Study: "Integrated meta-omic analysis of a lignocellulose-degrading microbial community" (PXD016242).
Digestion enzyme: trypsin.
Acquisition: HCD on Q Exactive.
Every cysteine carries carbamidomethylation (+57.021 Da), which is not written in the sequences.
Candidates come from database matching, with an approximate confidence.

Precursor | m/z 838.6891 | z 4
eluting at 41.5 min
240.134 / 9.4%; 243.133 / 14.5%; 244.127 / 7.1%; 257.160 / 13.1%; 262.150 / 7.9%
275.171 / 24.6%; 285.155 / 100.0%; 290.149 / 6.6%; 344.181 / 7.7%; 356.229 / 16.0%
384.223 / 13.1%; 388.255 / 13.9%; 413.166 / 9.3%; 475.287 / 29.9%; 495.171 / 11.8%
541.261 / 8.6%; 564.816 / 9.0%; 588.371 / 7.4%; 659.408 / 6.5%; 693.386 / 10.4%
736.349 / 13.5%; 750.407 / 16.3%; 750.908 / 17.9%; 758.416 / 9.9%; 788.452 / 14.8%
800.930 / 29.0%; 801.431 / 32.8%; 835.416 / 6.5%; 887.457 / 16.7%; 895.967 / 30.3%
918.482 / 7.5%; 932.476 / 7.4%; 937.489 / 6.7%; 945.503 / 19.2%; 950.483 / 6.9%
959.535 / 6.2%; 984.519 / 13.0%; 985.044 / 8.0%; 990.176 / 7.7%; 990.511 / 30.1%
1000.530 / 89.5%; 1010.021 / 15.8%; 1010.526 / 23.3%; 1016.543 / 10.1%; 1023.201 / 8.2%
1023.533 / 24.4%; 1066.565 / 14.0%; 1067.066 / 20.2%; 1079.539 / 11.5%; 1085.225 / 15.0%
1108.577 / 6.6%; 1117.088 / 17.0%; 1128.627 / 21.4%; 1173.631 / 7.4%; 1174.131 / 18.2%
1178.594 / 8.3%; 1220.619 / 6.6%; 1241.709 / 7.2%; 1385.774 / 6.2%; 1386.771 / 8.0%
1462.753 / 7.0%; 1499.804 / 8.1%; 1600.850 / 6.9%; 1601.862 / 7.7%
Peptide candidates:
#1 VGQVTDYDKLTLEVW(kyn)TNGSIKPDEAISLGAK (0.90)
PTMs: oxidation to kynurenine on W15
Elemental formula: C148H239N37O51
Calculated monoisotopic mass: 3350.7246 Da
Mass error: +0.8 ppm
Bonds covered: 20 of 30
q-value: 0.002
Protein: DNA-directed RNA polymerase subunit alpha (rpoA, A3DJK1)
Residues: 185-215
Precursor neutral mass: 3350.727 Da
Identified fragments: 243.133 is internal-LE | 244.127 is internal-DK | 257.160 is a3+ | 275.171 is y3+ | 285.155 is b3+ | 290.149 is internal-VW(kyn) | 344.181 is internal-TLE | 356.229 is a4+ | 384.223 is b4+ | 388.255 is y4+ | 413.166 is internal-PDEA | 475.287 is y5+ | 495.171 is internal-TDYD | 564.816 is y11++ | 588.371 is y6+ | 659.408 is y7+ | 693.386 is y14++ | 750.407 is y15++ | 750.908 is y15++ isotope | 788.452 is y8+ | 800.930 is y16++ | 801.431 is y16++ isotope | 887.457 is y17-NH3++ | 895.967 is y17++ | 945.503 is y18++ | 990.176 is y27+++ | 1000.530 is y10+ | 1010.021 is y19++ | 1010.526 is y19++ isotope | 1023.201 is y28+++ | 1023.533 is y28+++ isotope | 1066.565 is y20++ | 1067.066 is y20++ isotope | 1108.577 is y21-NH3++ | 1117.088 is y21++ | 1128.627 is y11+ | 1173.631 is y22++ | 1174.131 is y22++ isotope | 1220.619 is b11+ | 1241.709 is y12+ | 1385.774 is y14+ | 1386.771 is y14+ isotope | 1462.753 is b13+ | 1499.804 is y15+ | 1600.850 is y16+ | 1601.862 is y16+ isotope